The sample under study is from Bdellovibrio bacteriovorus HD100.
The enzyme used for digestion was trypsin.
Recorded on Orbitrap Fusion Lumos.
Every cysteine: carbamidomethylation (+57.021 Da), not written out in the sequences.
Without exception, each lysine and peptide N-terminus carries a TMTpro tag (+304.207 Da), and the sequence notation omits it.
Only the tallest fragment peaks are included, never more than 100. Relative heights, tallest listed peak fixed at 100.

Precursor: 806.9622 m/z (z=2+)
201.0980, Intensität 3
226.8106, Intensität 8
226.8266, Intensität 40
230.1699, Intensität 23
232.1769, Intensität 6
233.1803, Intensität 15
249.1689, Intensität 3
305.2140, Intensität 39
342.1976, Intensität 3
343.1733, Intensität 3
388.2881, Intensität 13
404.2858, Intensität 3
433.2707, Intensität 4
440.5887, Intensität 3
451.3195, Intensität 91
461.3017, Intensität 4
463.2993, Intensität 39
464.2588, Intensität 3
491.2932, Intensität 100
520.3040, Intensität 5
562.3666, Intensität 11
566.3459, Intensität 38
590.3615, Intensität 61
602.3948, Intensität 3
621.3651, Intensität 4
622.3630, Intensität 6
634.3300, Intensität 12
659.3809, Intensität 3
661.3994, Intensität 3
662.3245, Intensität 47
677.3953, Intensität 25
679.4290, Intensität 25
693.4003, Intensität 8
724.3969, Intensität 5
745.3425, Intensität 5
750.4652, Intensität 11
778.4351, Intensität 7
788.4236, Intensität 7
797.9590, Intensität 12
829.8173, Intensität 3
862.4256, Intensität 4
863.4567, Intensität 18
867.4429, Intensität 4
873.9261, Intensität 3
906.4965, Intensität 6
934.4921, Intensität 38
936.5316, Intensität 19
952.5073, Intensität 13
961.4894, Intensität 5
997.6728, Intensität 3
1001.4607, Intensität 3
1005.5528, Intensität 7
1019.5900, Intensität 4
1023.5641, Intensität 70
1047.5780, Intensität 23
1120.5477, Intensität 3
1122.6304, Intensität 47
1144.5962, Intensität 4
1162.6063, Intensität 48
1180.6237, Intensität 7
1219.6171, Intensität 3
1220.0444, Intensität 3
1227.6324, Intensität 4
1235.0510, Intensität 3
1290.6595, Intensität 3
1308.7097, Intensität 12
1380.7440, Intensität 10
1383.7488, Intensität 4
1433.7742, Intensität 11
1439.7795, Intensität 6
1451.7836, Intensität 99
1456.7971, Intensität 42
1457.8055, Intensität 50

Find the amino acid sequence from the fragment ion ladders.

For precursor m/z 806.9622 and charge 2+: neutral mass 1611.910 Da.

The y ladder begins at 19.018 (water plus a proton) and is read from the C-terminus:
y1 451.3195: +432.3017 = K(+304.21)
y2 566.3459: +115.0264 = D
y3 679.4290: +113.0831 = L/I
y4 750.4652: +71.0362 = A
y 936.5316: +186.0664 = a gap, perhaps W, or A + D, or E + G
y 1023.5641: +87.0325 = S
y 1122.6304: +99.0663 = V
MH+ minus the last y ion: 490.29 = W with the terminal +304.21

b series, N-terminal end first, starting from the mass of a proton (1.007):
b1 491.2932: +490.2859 = W with the terminal +304.21
b2 590.3615: +99.0683 = V
b3 677.3953: +87.0338 = S
b 863.4567: +186.0614 = a gap, perhaps W, or A + D, or E + G
b 934.4921: +71.0354 = A
b 1047.5780: +113.0859 = L/I
b 1162.6063: +115.0283 = D
MH+ - H2O - last b ion: 432.30 = K(+304.21)

That gives WVS<186.0614>ALDK; these steps do not settle the rest. Leu and Ile weigh the same, so both are written L.

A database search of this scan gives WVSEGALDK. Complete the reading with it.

Gap 186.0614 -> EG (186.064)
Total: 1611.912 Da calculated, 1611.910 Da from the precursor.

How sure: 99%
Marked peaks: tag ion 305.2140, y1 451.3195, a1 463.2993, b1 491.2932, a2 562.3666, y2 566.3459, b2 590.3615, b3-H2O 659.3809, b3 677.3953, y3 679.4290, y4 750.4652, b4-H2O 788.4236, parent-H2O 2+ 797.9590, b5 863.4567, a6 906.4965, b6 934.4921, y6 936.5316, y7-H2O 1005.5528, a7 1019.5900, y7 1023.5641, b7 1047.5780, y8 1122.6304, b8-H2O 1144.5962, b8 1162.6063